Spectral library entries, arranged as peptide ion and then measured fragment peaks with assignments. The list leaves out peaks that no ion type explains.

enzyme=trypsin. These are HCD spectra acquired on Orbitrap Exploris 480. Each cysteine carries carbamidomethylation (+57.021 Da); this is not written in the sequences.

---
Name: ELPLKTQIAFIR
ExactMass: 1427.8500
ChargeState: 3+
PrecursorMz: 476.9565
mass_to_charge: [120.080, 175.118, 183.148, 211.142, 215.138, 225.122, 242.185, 243.133, 271.176, 288.202, 339.237, 396.246, 435.268, 488.798, 506.305, 545.341, 568.343, 593.866, 619.387, 747.448, 830.484, 848.491, 976.586, 1089.673]
intensity: [36, 26, 46, 17, 100, 9, 11, 10, 7, 11, 8, 15, 30, 23, 54, 10, 8, 14, 22, 19, 6, 66, 29, 7]
ann: ["Imm-F", "y_1", "int. LP-CO", "int. LP", "a_2", "b_2-H2O", "int. LK", "b_2", "y_2-NH3", "y_2", "int. PLK", "y_10+++", "y_3", "y_8++", "y_4", "y_9++", "int. PLKTQ", "y_10++", "y_5", "y_6", "y_7-H2O", "y_7", "y_8", "y_9"]
Reliability: near certain